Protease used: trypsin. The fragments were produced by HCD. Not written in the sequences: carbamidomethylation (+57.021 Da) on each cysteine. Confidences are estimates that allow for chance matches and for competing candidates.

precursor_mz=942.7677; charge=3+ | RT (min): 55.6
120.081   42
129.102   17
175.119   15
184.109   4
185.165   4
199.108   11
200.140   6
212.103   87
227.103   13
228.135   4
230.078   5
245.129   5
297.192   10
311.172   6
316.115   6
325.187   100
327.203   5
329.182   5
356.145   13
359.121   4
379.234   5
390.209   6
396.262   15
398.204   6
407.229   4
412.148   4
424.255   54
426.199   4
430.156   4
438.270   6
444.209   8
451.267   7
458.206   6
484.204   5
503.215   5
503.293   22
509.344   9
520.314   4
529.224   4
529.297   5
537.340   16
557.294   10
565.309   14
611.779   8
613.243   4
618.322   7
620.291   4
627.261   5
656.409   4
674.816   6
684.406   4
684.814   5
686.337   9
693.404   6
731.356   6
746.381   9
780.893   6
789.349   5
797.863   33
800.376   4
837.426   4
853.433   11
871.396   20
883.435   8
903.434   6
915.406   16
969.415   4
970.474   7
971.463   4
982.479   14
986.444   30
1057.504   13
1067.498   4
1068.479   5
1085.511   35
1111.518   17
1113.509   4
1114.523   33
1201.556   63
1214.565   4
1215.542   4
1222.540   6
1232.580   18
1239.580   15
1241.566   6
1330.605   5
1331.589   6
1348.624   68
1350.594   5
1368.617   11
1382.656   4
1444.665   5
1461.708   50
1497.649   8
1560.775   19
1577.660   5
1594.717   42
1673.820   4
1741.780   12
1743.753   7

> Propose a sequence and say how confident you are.
1. KAEDIENDAVFPEEQEECKNYLR (0.99)

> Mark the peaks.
{"175.119": "y1+", "451.267": "y3+", "565.309": "y4+", "693.404": "y5+", "853.433": "y6+", "982.479": "y7+", "1111.518": "y8+", "1239.580": "y9+", "620.291": "y9++", "1368.617": "y10+", "684.814": "y10++", "1594.717": "y12+", "797.863": "y12++", "1741.780": "y13+", "871.396": "y13++", "200.140": "b2+", "329.182": "b3+", "444.209": "b4+", "557.294": "b5+", "686.337": "b6+", "800.376": "b7+", "915.406": "b8+", "458.206": "b8++", "986.444": "b9+", "1085.511": "b10+", "1232.580": "b11+", "611.779": "y9-NH3++", "789.349": "y12-NH3++", "311.172": "b3-H2O+", "426.199": "b4-H2O+", "969.415": "b9-NH3+", "1067.498": "b10-H2O+", "1068.479": "b10-NH3+", "1214.565": "b11-H2O+", "529.297": "a5+", "316.115": "int. AED", "356.145": "int. PEE", "359.121": "int. END", "430.156": "int. ENDA", "484.204": "int. PEEQ", "503.215": "int. FPEE", "613.243": "int. PEEQE", "120.081": "immonium F"}

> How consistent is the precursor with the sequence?
That is an error of 0.0 ppm, since the calculated m/z is 942.7677.

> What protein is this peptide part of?
RANBP2-like and GRIP domain-containing protein 1 (RGPD1, P0DJD0), residues 681 to 703; the same sequence is also encoded elsewhere (other genes: 1).

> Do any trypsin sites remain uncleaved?
The missed-cleavage count is 2, with no cut after K1 and K19.